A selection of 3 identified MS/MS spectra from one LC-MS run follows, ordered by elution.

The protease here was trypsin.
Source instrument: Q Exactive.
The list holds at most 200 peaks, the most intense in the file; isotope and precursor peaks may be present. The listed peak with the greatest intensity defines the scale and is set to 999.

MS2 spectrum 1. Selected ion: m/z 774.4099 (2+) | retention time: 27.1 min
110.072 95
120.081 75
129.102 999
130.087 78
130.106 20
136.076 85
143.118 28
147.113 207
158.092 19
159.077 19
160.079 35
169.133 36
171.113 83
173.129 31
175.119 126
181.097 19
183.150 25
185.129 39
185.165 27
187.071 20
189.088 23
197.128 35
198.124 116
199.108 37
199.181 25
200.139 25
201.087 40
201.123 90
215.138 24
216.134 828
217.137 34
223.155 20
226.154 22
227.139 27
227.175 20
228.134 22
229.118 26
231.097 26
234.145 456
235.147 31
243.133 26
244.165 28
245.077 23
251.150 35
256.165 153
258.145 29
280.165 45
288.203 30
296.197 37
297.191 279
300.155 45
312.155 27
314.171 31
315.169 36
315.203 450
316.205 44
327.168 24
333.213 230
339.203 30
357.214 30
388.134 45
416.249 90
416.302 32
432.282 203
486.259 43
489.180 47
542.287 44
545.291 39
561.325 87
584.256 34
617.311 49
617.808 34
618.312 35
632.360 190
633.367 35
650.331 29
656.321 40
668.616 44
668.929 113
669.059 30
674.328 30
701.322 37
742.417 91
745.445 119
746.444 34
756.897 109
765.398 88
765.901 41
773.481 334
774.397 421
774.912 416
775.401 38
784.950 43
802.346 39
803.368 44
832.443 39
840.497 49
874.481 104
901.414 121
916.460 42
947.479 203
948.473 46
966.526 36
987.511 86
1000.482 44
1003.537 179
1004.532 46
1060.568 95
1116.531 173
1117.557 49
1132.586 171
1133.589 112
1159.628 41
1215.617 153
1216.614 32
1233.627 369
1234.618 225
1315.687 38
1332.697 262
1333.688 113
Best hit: SKVTEEEIAEVVSK
Certainty: secure
PTMs: none
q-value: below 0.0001
Peak annotations: [(129.102, "y1-H2O"), (130.087, "y1-NH3"), (130.106, "y1-H2O 13C"), (147.113, "y1"), (173.129, "int(VT-CO)"), (185.129, "int(IA)"), (198.124, "b2-H2O"), (199.108, "b2-NH3"), (201.087, "int(AE)"), (201.123, "int(VT)"), (215.138, "int(EI-CO)"), (216.134, "b2"), (217.137, "b2 13C"), (229.118, "int(EV)"), (231.097, "int(TE)"), (234.145, "y2"), (235.147, "y2 13C"), (243.133, "int(EI)"), (297.191, "b3-H2O"), (300.155, "int(AEV)"), (314.171, "int(EIA)"), (315.203, "b3"), (316.205, "b3 13C"), (333.213, "y3"), (388.134, "int(EEE)"), (416.249, "b4"), (432.282, "y4"), (489.180, "int(TEEE)"), (545.291, "b5"), (561.325, "y5"), (617.311, "y11++"), (617.808, "y11++ 13C"), (618.312, "y11++ 13C2"), (632.360, "y6"), (633.367, "y6 13C"), (656.321, "b6-H2O"), (674.328, "b6"), (745.445, "y7"), (746.444, "y7 13C"), (765.398, "parent-H2O++"), (765.901, "parent-H2O++ 13C"), (803.368, "b7"), (874.481, "y8"), (916.460, "b8"), (987.511, "b9"), (1003.537, "y9"), (1004.532, "y9 13C"), (1116.531, "b10"), (1132.586, "y10"), (1133.589, "y10 13C"), (1215.617, "b11"), (1216.614, "b11 13C"), (1233.627, "y11"), (1315.687, "y12-NH3"), (1332.697, "y12")]

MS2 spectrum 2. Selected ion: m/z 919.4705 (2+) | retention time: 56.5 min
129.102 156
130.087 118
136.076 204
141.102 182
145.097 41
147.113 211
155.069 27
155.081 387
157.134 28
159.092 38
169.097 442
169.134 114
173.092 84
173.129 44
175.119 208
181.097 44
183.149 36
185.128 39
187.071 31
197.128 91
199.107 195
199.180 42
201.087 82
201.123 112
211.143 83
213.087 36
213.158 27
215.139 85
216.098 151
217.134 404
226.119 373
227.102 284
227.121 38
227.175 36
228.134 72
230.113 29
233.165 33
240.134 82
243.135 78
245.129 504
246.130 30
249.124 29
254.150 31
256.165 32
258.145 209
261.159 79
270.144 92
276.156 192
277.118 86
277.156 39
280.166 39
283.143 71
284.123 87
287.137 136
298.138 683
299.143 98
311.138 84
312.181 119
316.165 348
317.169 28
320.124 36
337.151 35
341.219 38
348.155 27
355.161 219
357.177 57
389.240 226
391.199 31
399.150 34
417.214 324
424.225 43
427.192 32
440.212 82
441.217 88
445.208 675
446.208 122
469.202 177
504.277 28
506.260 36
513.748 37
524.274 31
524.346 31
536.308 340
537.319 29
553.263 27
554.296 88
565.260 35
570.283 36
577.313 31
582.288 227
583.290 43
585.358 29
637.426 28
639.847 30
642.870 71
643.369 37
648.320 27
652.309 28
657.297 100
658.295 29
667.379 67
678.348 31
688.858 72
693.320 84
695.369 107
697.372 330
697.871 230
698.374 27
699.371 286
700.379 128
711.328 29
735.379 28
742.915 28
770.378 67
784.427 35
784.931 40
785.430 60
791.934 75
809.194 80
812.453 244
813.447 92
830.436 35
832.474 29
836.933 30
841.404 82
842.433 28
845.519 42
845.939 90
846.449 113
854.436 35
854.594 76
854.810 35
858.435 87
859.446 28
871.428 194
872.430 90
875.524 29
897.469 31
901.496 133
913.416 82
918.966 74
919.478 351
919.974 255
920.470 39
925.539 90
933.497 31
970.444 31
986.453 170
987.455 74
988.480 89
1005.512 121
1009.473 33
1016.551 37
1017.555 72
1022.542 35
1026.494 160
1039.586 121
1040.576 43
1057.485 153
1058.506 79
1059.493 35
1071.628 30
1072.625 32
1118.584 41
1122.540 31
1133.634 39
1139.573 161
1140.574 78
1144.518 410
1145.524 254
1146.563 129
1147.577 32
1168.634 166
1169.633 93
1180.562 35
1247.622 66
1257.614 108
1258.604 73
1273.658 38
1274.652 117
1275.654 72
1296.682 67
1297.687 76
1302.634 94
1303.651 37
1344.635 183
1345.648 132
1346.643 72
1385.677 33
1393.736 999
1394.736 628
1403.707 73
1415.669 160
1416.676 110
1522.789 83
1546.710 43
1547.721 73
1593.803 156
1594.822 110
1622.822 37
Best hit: FPAEPQENILYFIEK
Certainty: secure
PTMs: none
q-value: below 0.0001
Peak annotations: [(129.102, "y1-H2O"), (130.087, "y1-NH3"), (136.076, "imm. Y"), (141.102, "int(PA-CO)"), (147.113, "y1"), (169.097, "int(PA)"), (173.092, "int(AE-CO)"), (199.107, "int(EP-CO)"), (199.180, "int(IL-CO)"), (201.087, "int(AE)"), (215.139, "int(IE-CO)"), (217.134, "a2"), (226.119, "int(PQ)"), (227.102, "int(EP)"), (227.121, "int(PQ) 13C"), (227.175, "int(IL)"), (228.134, "int(NI)"), (233.165, "int(FI-CO)"), (243.135, "int(IE)"), (245.129, "b2"), (246.130, "b2 13C"), (258.145, "y2-H2O"), (261.159, "int(FI)"), (276.156, "y2"), (277.156, "int(LY)"), (283.143, "int(YF-CO)"), (298.138, "int(PAE)"), (299.143, "int(PAE) 13C"), (311.138, "int(YF)"), (316.165, "b3"), (317.169, "b3 13C"), (337.151, "int(EPQ-H2O)"), (341.219, "int(NIL)"), (355.161, "int(EPQ)"), (357.177, "int(ENI)"), (389.240, "y3"), (417.214, "a4"), (424.225, "int(LYF)"), (445.208, "b4"), (446.208, "b4 13C"), (469.202, "int(PQEN)"), (536.308, "y4"), (553.263, "int(YFIE)"), (582.288, "int(PQENI)"), (583.290, "int(PQENI) 13C"), (652.309, "b6-H2O"), (688.858, "y11-NH3++"), (695.369, "int(PQENIL)"), (697.372, "y11++"), (697.871, "y11++ 13C"), (698.374, "y11++ 13C2"), (699.371, "y5"), (700.379, "y5 13C"), (812.453, "y6"), (836.933, "y14-H2O++"), (845.939, "y14++"), (919.478, "parent++"), (919.974, "parent++ 13C"), (920.470, "parent++ 13C2"), (925.539, "y7"), (1026.494, "b9"), (1039.586, "y8"), (1122.540, "b10-NH3"), (1139.573, "b10"), (1140.574, "b10 13C"), (1168.634, "y9"), (1169.633, "y9 13C"), (1296.682, "y10"), (1297.687, "y10 13C"), (1302.634, "b11"), (1393.736, "y11"), (1394.736, "y11 13C"), (1522.789, "y12"), (1593.803, "y13")]

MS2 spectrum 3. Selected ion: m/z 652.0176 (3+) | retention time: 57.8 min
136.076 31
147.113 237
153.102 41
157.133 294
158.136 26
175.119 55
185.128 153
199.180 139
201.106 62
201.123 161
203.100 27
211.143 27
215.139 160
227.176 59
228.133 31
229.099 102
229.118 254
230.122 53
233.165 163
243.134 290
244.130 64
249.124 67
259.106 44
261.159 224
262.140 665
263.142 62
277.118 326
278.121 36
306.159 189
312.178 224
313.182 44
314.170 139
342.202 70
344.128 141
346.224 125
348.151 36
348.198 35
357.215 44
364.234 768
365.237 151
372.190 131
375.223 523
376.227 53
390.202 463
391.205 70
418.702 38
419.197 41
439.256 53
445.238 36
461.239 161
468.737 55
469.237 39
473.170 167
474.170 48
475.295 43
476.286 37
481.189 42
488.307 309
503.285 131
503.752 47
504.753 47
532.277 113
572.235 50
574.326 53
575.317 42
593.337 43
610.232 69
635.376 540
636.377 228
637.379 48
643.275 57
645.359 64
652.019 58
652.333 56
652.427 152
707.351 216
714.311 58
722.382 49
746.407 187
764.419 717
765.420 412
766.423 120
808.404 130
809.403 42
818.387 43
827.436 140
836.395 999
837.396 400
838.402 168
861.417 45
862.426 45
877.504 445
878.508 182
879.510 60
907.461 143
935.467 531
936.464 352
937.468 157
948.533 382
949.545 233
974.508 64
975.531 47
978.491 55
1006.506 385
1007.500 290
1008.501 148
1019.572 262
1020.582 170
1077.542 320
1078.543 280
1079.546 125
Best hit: LLHPMDEVAAIEFLIDK
Certainty: secure
PTMs: none
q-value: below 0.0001
Peak annotations: [(147.113, "y1"), (157.133, "int(AI-CO)"), (158.136, "int(AI-CO) 13C"), (185.128, "int(AI)"), (199.180, "a2"), (201.106, "int(PM-CO)"), (201.123, "int(EV-CO)"), (215.139, "int(IE-CO)"), (227.176, "b2"), (229.099, "int(PM)"), (229.118, "int(EV)"), (230.122, "int(EV) 13C"), (233.165, "int(FL-CO)"), (243.134, "int(IE)"), (244.130, "y2-H2O"), (249.124, "int(EF-CO)"), (259.106, "int(EF-H2O)"), (261.159, "int(FL)"), (262.140, "y2"), (263.142, "y2 13C"), (277.118, "int(EF)"), (278.121, "int(EF) 13C"), (314.170, "int(AIE)"), (342.202, "int(LID)"), (344.128, "int(PMD)"), (346.224, "b3-H2O"), (357.215, "y3-H2O"), (364.234, "b3"), (365.237, "b3 13C"), (372.190, "int(IEF-H2O)"), (375.223, "y3"), (376.227, "y3 13C"), (390.202, "int(IEF)"), (391.205, "int(IEF) 13C"), (418.702, "b7++"), (439.256, "y7++"), (461.239, "int(AIEF)"), (473.170, "int(PMDE)"), (474.170, "int(PMDE) 13C"), (481.189, "int(HPMD)"), (488.307, "y4"), (503.285, "int(IEFL)"), (503.752, "b9++"), (572.235, "int(PMDEV)"), (635.376, "y5"), (636.377, "y5 13C"), (637.379, "y5 13C2"), (643.275, "int(PMDEVA)"), (652.019, "parent+++"), (707.351, "b6"), (746.407, "y6-H2O"), (764.419, "y6"), (765.420, "y6 13C"), (766.423, "y6 13C2"), (808.404, "a7"), (809.403, "a7 13C"), (818.387, "b7-H2O"), (836.395, "b7"), (837.396, "b7 13C"), (838.402, "b7 13C2"), (877.504, "y7"), (878.508, "y7 13C"), (879.510, "y7 13C2"), (935.467, "b8"), (936.464, "b8 13C"), (937.468, "b8 13C2"), (948.533, "y8"), (949.545, "y8 13C"), (1006.506, "b9"), (1019.572, "y9"), (1020.582, "y9 13C"), (1077.542, "b10"), (1078.543, "b10 13C"), (1079.546, "b10 13C2")]